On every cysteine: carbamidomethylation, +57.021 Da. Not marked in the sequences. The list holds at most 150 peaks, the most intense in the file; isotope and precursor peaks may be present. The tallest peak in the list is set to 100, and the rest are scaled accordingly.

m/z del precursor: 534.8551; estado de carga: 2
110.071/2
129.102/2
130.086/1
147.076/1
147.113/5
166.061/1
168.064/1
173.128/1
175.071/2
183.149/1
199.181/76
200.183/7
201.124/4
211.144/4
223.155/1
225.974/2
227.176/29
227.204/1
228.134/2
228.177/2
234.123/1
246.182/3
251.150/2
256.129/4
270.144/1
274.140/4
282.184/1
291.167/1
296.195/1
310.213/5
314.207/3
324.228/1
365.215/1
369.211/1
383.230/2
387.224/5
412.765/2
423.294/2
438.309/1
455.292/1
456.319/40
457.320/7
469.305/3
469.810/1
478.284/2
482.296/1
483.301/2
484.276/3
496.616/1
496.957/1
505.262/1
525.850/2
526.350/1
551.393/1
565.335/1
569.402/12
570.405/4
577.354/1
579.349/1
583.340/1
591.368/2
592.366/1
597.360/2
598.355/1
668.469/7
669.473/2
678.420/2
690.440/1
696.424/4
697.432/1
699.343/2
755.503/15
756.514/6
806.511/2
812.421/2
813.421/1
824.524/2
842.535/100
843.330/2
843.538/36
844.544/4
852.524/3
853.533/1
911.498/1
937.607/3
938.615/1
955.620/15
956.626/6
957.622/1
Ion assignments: 147.113 [y1]; 246.182 [y2]; 456.319 [y4]; 569.402 [y5]; 668.469 [y6]; 755.503 [y7]; 842.535 [y8]; 955.620 [y9]; 227.176 [b2]; 314.207 [b3]; 129.102 [y1-H2O]; 130.086 [y1-NH3]; 438.309 [y4-H2O]; 824.524 [y8-H2O]; 412.765 [y8-H2O 2+]; 937.607 [y9-H2O]; 469.305 [y9-H2O 2+]; 296.195 [b3-H2O]; 383.230 [b4-H2O]; 482.296 [b5-H2O]; 199.181 [a2]; 525.850 [prec-H2O 2+]; 147.076 [internal SS-CO]; 173.128 [internal LS-CO]; 175.071 [internal SS]; 183.149 [internal LP-CO]; 201.124 [internal LS]; 211.144 [internal LP]; 256.129 [internal SSV-H2O]; 274.140 [internal SSV]; 310.213 [internal VLP]; 324.228 [internal LPL]; 387.224 [internal LSSV]; 423.294 [internal VLPL]; 200.183 [a2 M+1]; 228.177 [b2 M+1]; 457.320 [y4 M+1]; 469.810 [y9-H2O 2+ M+1]; 526.350 [prec-H2O 2+ M+1]; 570.405 [y5 M+1]; 669.473 [y6 M+1]; 843.538 [y8 M+1]; 844.544 [y8 M+2]; 938.615 [y9-H2O M+1]; 956.626 [y9 M+1]; 957.622 [y9 M+2]
Hits:
- ILSSVLPLVK	high, 99%
Mods: none
Bonds covered: 8 of 9
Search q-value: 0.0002
Precursor neutral mass: 1067.696 Da

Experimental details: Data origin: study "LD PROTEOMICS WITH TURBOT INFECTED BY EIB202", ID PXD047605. The origin of the sample is Scophthalmus maximus. Sample conditions: material: liver lipid droplets; time: 48 hours post-injection; treatment: PBS injection (control). Digestion of the proteins employed trypsin. Fragmentation was carried out by HCD, with Q Exactive HF as the instrument.